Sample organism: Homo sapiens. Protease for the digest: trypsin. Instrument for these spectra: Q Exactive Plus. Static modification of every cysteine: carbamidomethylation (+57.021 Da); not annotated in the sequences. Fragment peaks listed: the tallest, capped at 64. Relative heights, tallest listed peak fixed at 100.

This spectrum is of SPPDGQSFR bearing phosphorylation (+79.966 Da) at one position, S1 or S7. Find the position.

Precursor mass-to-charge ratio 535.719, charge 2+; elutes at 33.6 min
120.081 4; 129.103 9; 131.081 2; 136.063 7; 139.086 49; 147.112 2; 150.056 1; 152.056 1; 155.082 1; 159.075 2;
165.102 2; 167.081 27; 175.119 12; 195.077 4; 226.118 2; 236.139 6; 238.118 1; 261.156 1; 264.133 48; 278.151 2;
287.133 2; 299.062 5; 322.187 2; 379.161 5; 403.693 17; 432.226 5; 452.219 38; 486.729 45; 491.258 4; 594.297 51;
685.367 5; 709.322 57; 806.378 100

S1 fits y5+ at 594.297, y6+ at 709.322 and y7+ at 806.378; the alternative, S7, fails to. S(+79.97)PPDGQSFR, with S1 as the site.

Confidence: confident
Peak annotations: 175.119 y1+; 322.187 y2+; 594.297 y5+; 709.322 y6+; 806.378 y7+; 403.693 y7++; 452.219 y8++; 167.081 b2-H3PO4+; 264.133 b3-H3PO4+; 379.161 b4-H3PO4+; 486.729 precursor-H3PO4++; 120.081 immonium F